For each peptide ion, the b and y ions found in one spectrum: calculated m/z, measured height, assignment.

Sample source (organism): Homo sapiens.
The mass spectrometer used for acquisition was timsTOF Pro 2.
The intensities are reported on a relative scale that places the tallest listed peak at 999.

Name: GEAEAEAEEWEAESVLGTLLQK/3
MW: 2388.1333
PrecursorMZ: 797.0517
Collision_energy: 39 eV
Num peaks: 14
387.151 270 b4
388.255 866 y3
587.231 536 b6
602.387 646 y5
658.268 441 b7
659.409 999 y6
772.493 872 y7
787.310 121 b8
871.561 287 y8
916.353 436 b9
958.593 453 y9
1102.432 237 b10
1231.475 342 b11
1302.512 127 b12

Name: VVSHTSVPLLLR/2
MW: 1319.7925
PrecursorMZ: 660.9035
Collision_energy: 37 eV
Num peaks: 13
401.287 497 y3
423.235 714 b4
514.371 384 y4
524.283 507 b5
611.315 580 b6
611.424 797 y5
710.383 54 b7
710.492 709 y6
797.524 940 y7
898.572 999 y8
920.520 684 b9
1035.631 251 y9
1122.663 325 y10

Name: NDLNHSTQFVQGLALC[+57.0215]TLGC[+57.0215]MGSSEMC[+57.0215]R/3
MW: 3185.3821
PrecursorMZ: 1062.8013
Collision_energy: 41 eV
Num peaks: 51
335.150 287 y2
466.190 178 y3
529.239 282 b9^2
559.198 243 y9^2
578.773 193 b10^2
587.709 419 y10^2
594.263 419 b5
595.233 91 y4
642.802 262 b11^2
644.251 226 y11^2
671.313 792 b12^2
681.295 144 b6
682.265 325 y5
694.775 416 y12^2
727.855 294 b13^2
763.373 999 b14^2
769.297 390 y6
774.790 402 y13^2
782.343 238 b7
819.915 282 b15^2
826.318 604 y7
831.332 284 y14^2
866.851 465 y15^2
899.931 171 b16^2
910.401 323 b8
950.455 159 b17^2
951.904 197 y17^2
957.359 356 y8
1006.997 674 b18^2
1015.933 371 y18^2
1035.507 323 b19^2
1057.470 294 b9
1065.467 248 y19^2
1115.523 207 b20^2
1117.389 363 y9
1156.538 176 b10
1174.411 287 y10
1181.043 272 b21^2
1209.554 407 b22^2
1253.070 217 b23^2
1253.554 431 y22^2
1284.597 144 b11
1287.495 46 y11
1341.618 132 b12
1361.107 313 b25^2
1388.542 185 y12
1426.627 226 b26^2
1454.702 137 b13
1525.739 104 b14
1548.573 58 y13
1638.823 147 b15

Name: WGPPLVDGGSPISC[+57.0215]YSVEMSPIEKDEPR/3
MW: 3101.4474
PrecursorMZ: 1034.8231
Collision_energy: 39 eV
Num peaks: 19
244.108 435 b2
272.172 999 y2
341.161 490 b3
551.298 351 b5
644.336 324 y5
650.366 199 b6
715.353 194 y12^2
773.379 597 y6
963.932 439 y16^2
966.468 185 b10
983.516 301 y8
1069.001 412 y18^2
1070.548 402 y9
1227.052 199 y22^2
1276.586 490 y23^2
1330.631 204 y11
1333.128 500 y24^2
1429.699 46 y12
1458.691 310 y27^2

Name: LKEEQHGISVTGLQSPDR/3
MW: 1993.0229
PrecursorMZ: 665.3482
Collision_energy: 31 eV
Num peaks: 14
474.231 352 y4
511.767 999 b9^2
602.289 486 y5
611.825 140 b11^2
715.373 312 y6
772.395 407 y7
822.410 458 b7
873.442 597 y8
876.929 625 y16^2
940.977 564 y17^2
972.511 262 y9
1121.595 536 b10
1229.648 318 y12
1392.748 50 b13

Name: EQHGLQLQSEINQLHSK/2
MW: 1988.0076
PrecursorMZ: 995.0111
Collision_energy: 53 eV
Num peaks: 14
371.204 802 y3
395.167 637 b3
452.189 606 b4
484.288 590 y4
565.273 999 b5
612.346 661 y5
693.331 810 b6
726.389 551 y6
806.416 519 b7
934.474 511 b8
1055.548 566 y9
1183.607 488 y10
1424.749 228 y12
1594.855 338 y14

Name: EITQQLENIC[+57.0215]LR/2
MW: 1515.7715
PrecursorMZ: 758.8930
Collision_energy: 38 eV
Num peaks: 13
288.203 232 y2
344.182 341 b3
448.234 409 y3
561.318 501 y4
600.299 485 b5
675.361 573 y5
713.383 257 b6
804.403 708 y6
917.487 999 y7
1045.546 868 y8
1069.552 320 b9
1173.604 287 y9
1274.652 287 y10

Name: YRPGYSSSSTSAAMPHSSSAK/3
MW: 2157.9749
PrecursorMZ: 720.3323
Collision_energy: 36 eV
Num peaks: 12
587.262 999 b11^2
622.781 941 b12^2
713.358 637 y7
724.341 615 b6
844.398 348 y8
986.472 724 y10
998.463 724 y20^2
1006.942 550 b20^2
1073.504 594 y11
1086.485 514 b10
1173.517 376 b11
1261.584 384 y13

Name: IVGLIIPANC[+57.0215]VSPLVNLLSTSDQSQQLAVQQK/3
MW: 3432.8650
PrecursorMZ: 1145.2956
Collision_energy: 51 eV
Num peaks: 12
383.265 686 b4
403.230 514 y3
496.349 609 b5
573.336 585 y5
609.433 999 b6
680.347 798 y12^2
686.420 260 y6
814.478 579 y7
942.537 420 y8
1272.654 686 y11
1447.834 384 b14
1660.850 65 y15

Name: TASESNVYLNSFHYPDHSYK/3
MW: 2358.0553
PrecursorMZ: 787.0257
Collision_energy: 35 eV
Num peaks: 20
260.124 539 b3
389.167 571 b4
397.208 506 y3
534.267 415 y4
597.272 999 y9^2
640.788 999 y10^2
697.810 772 y11^2
746.347 707 y6
754.352 779 y12^2
835.884 785 y13^2
885.418 460 y14^2
909.410 480 y7
942.439 882 y15^2
985.955 934 y16^2
1046.469 590 y8
1050.477 603 y17^2
1093.993 746 y18^2
1129.511 590 y19^2
1193.537 318 y9
1670.760 58 y13

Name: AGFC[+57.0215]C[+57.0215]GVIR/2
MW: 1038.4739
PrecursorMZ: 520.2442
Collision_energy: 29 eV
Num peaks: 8
288.203 309 y2
387.271 302 y3
436.165 220 b4
444.293 608 y4
604.324 290 y5
764.354 999 y6
911.423 395 y7
968.444 487 y8

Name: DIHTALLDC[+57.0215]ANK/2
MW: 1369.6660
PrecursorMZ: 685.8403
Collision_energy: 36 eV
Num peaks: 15
366.177 408 b3
467.225 513 b4
492.223 442 y4
538.262 521 b5
607.250 430 y5
651.346 806 b6
720.334 999 y6
764.430 495 b7
833.419 280 y7
879.457 430 b8
904.456 197 y8
1005.503 614 y9
1039.488 202 b9
1142.562 166 y10
1224.568 206 b11

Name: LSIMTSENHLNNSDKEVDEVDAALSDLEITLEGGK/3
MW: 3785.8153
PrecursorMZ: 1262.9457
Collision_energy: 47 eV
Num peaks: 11
390.198 999 y4
604.330 427 y6
717.414 847 y7
762.370 376 b7
959.541 558 y9
1014.471 507 b18^2
1078.992 963 b19^2
1128.526 680 b20^2
1186.040 470 b21^2
1274.684 319 y12
1345.721 398 y13

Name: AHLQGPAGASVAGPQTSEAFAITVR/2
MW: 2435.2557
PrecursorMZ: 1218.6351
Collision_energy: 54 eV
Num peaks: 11
375.235 825 y3
450.246 478 b4
488.319 470 y4
507.267 695 b5
559.356 456 y5
675.357 999 b7
732.379 659 b8
803.416 478 b9
890.448 521 b10
989.516 355 b11
1060.553 528 b12